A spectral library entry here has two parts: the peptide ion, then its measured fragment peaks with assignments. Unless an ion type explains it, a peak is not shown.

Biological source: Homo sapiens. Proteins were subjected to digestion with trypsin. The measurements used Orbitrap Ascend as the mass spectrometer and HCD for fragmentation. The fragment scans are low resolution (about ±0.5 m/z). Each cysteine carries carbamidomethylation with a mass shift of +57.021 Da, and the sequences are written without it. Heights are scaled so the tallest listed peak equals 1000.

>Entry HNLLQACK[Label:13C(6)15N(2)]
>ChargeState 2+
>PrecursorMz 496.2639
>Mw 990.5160
│ MZ │ Relative intensity │ label │
│ 155.17 │ 130 │ y1 │
│ 234.14 │ 1000 │ b2-H2O │
│ 252.11 │ 200 │ b2 │
│ 297.15 │ 66 │ y2-H2O │
│ 315.20 │ 116 │ y2 │
│ 337.26 │ 59 │ a3 │
│ 347.17 │ 78 │ b3-H2O │
│ 365.13 │ 106 │ b3 │
│ 386.12 │ 94 │ y3 │
│ 478.23 │ 573 │ b4 │
│ 487.33 │ 119 │ p-H2O^2 │
│ 514.24 │ 89 │ y4 │
│ 606.32 │ 128 │ b5 │
│ 627.41 │ 85 │ y5 │
│ 660.37 │ 92 │ b6-NH3 │
│ 677.39 │ 124 │ b6 │
│ 740.51 │ 115 │ y6 │
│ 854.53 │ 246 │ y7 │
END
Assignment confidence: 0.99

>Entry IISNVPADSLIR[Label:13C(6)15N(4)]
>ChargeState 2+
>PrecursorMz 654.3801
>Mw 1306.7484
│ MZ │ Relative intensity │ label │
│ 185.06 │ 51 │ y1 │
│ 199.16 │ 214 │ a2 │
│ 227.18 │ 91 │ b2 │
│ 296.20 │ 21 │ b3-H2O │
│ 314.14 │ 28 │ b3 │
│ 391.21 │ 47 │ y7^2 │
│ 410.19 │ 36 │ b4-H2O │
│ 428.26 │ 42 │ b4 │
│ 498.34 │ 159 │ y4 │
│ 510.36 │ 24 │ b5-NH3 │
│ 527.39 │ 70 │ b5 │
│ 613.38 │ 25 │ y5 │
│ 684.38 │ 34 │ y6 │
│ 763.47 │ 40 │ y7-H2O │
│ 781.54 │ 1000 │ y7 │
│ 782.72 │ 36 │ y7 M+1 │
│ 880.54 │ 84 │ y8 │
│ 994.56 │ 64 │ y9 │
│ 1063.66 │ 21 │ y10-H2O │
│ 1064.55 │ 25 │ y10-NH3 │
│ 1081.68 │ 535 │ y10 │
│ 1194.67 │ 26 │ y11 │
END
Assignment confidence: 0.99

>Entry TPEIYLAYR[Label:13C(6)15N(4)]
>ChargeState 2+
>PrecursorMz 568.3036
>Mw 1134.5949
│ MZ │ Relative intensity │ label │
│ 136.07 │ 170 │ imm(Y) │
│ 171.15 │ 210 │ a2 │
│ 185.10 │ 151 │ y1 │
│ 199.06 │ 225 │ b2 │
│ 310.09 │ 89 │ b3-H2O │
│ 328.15 │ 286 │ b3 │
│ 330.21 │ 106 │ y2-H2O │
│ 348.12 │ 99 │ y2 or y5^2 │
│ 413.30 │ 63 │ a4 │
│ 419.24 │ 258 │ y3 │
│ 420.36 │ 73 │ y3 M+1 │
│ 423.26 │ 63 │ b4-H2O │
│ 441.23 │ 83 │ b4 │
│ 517.73 │ 408 │ y8^2 │
│ 532.35 │ 415 │ y4 │
│ 559.24 │ 102 │ p-H2O^2 │
│ 695.45 │ 1000 │ y5 │
│ 808.52 │ 765 │ y6 │
│ 809.39 │ 68 │ y6 M+1 │
│ 919.49 │ 74 │ y7-H2O │
│ 937.56 │ 707 │ y7 │
│ 1034.54 │ 111 │ y8 │
END
Assignment confidence: 0.99

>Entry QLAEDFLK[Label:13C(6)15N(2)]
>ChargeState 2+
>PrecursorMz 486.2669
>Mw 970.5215
│ MZ │ Relative intensity │ label │
│ 120.09 │ 128 │ imm(F) │
│ 137.11 │ 373 │ y1-H2O │
│ 155.10 │ 357 │ y1 │
│ 214.12 │ 227 │ a2 │
│ 224.14 │ 153 │ b2-H2O │
│ 242.10 │ 121 │ b2 │
│ 268.24 │ 236 │ y2 │
│ 295.13 │ 53 │ b3-H2O │
│ 296.20 │ 63 │ b3-NH3 │
│ 415.33 │ 265 │ y3 │
│ 424.25 │ 75 │ b4-H2O │
│ 477.23 │ 863 │ p-H2O^2 │
│ 530.33 │ 441 │ y4 │
│ 531.43 │ 39 │ y4 M+1 │
│ 539.26 │ 555 │ b5-H2O │
│ 641.36 │ 198 │ y5-H2O │
│ 659.40 │ 430 │ y5 │
│ 686.41 │ 529 │ b6-H2O │
│ 687.52 │ 50 │ b6-H2O M+1 │
│ 712.41 │ 102 │ y6-H2O │
│ 730.46 │ 1000 │ y6 │
│ 731.27 │ 38 │ y6 M+1 │
│ 799.44 │ 109 │ b7-H2O │
│ 817.54 │ 31 │ b7 │
│ 843.54 │ 187 │ y7 │
END
Assignment confidence: 0.99

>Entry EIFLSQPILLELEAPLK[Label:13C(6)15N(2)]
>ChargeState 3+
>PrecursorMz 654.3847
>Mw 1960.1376
│ MZ │ Relative intensity │ label │
│ 155.12 │ 149 │ y1 │
│ 183.11 │ 606 │ y3^2 │
│ 215.08 │ 517 │ a2 │
│ 243.09 │ 396 │ b2 │
│ 268.17 │ 127 │ y2 │
│ 365.25 │ 768 │ y3 │
│ 372.16 │ 370 │ b3-H2O │
│ 436.22 │ 673 │ y4 │
│ 437.23 │ 103 │ y4 M+1 │
│ 485.26 │ 295 │ b4-H2O │
│ 486.32 │ 74 │ b4-H2O M+1 │
│ 503.35 │ 160 │ b4 │
│ 521.30 │ 80 │ b9^2 │
│ 547.32 │ 116 │ y5-H2O │
│ 565.38 │ 338 │ y5 │
│ 572.30 │ 196 │ b5-H2O │
│ 590.39 │ 126 │ b5 │
│ 622.40 │ 128 │ y11^2 │
│ 678.45 │ 683 │ y6 │
│ 679.43 │ 71 │ y6 M+1 │
│ 700.37 │ 225 │ b6-H2O │
│ 718.43 │ 283 │ b6 │
│ 789.47 │ 86 │ y7-H2O │
│ 807.49 │ 766 │ y7 │
│ 808.55 │ 132 │ y7 M+1 │
│ 920.61 │ 1000 │ y8 │
│ 928.51 │ 141 │ b8 │
│ 1033.68 │ 898 │ y9 │
│ 1034.75 │ 81 │ y9 M+1 │
│ 1041.69 │ 77 │ b9 │
│ 1243.82 │ 392 │ y11 │
END
Assignment confidence: 0.99

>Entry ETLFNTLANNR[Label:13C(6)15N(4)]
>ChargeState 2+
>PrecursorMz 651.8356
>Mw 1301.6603
│ MZ │ Relative intensity │ label │
│ 167.13 │ 64 │ y1-H2O │
│ 185.14 │ 172 │ y1 │
│ 213.02 │ 286 │ b2-H2O │
│ 231.05 │ 179 │ b2 │
│ 344.19 │ 161 │ b3 │
│ 413.21 │ 235 │ y3 │
│ 463.25 │ 89 │ a4 │
│ 473.28 │ 106 │ b4-H2O │
│ 484.30 │ 540 │ y4 │
│ 597.32 │ 437 │ y5 │
│ 680.46 │ 72 │ y6-H2O │
│ 688.40 │ 114 │ b6-H2O │
│ 698.41 │ 489 │ y6 │
│ 795.47 │ 370 │ y7-NH3 │
│ 812.48 │ 1000 │ y7 │
│ 959.55 │ 735 │ y8 │
│ 1072.71 │ 307 │ y9 │
END
Assignment confidence: 0.99